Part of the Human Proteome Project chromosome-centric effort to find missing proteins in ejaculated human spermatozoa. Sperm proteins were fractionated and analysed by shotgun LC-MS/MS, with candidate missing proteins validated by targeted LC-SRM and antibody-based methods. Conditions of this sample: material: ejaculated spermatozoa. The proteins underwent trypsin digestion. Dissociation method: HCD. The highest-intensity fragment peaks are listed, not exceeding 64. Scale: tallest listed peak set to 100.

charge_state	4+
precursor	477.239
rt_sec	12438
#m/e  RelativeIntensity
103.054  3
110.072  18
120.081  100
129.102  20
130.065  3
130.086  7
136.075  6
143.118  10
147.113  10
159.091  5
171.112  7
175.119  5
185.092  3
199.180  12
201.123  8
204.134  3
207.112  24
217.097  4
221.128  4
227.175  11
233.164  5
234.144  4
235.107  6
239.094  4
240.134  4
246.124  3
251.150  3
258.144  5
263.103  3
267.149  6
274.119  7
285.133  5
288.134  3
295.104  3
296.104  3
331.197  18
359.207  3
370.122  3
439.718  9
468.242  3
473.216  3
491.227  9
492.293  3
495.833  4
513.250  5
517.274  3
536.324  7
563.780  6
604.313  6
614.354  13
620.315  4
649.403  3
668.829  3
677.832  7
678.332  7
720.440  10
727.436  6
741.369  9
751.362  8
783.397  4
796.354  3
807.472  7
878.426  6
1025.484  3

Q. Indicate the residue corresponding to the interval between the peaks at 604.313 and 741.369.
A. Gap: 137.056 | Match: histidine (H) | Residue mass: 137.059

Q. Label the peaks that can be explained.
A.
| m/z | ion |
|---|---|
| 110.07 | Imm-H |
| 120.08 | Imm-F |
| 129.10 | y1-H2O |
| 130.09 | y1-NH3 |
| 143.12 | a2 |
| 147.11 | y1 |
| 171.11 | b2 |
| 185.09 | int PS |
| 207.11 | int SF-CO |
| 217.10 | int SF-H2O |
| 234.14 | y2 |
| 235.11 | int SF |
| 240.13 | b3-H2O |
| 251.15 | int HL |
| 258.14 | b3 |
| 263.10 | int FD |
| 285.13 | int FH |
| 331.20 | y3 |
| 439.72 | y7++ |
| 473.22 | y4-H2O |
| 491.23 | y4 |
| 513.25 | y8++ |
| 563.78 | y9++ |
| 604.31 | y5 |
| 620.32 | y10++ |
| 668.83 | y11-H2O++ |
| 677.83 | y11++ |
| 678.33 | y11++ 13C |
| 741.37 | y6 |
| 751.36 | y12++ |
| 878.43 | y7 |

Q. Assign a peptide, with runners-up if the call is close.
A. LGSFFDLTFHHLC[Carbamidomethyl]PSK
Posterior probability: 0.99

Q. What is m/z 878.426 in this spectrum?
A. Ion y7 is the peak at m/z 878.426: the last 7 residues (HHLCPSK), charge 1+.

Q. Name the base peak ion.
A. m/z 120.081 is due to Imm-F, that is, the immonium ion of phenylalanine.

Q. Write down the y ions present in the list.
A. y1, y2, y3, y4, y5, y6, y7, y8, y9, y10, y11 and y12.

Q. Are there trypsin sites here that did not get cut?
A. No missed cleavages.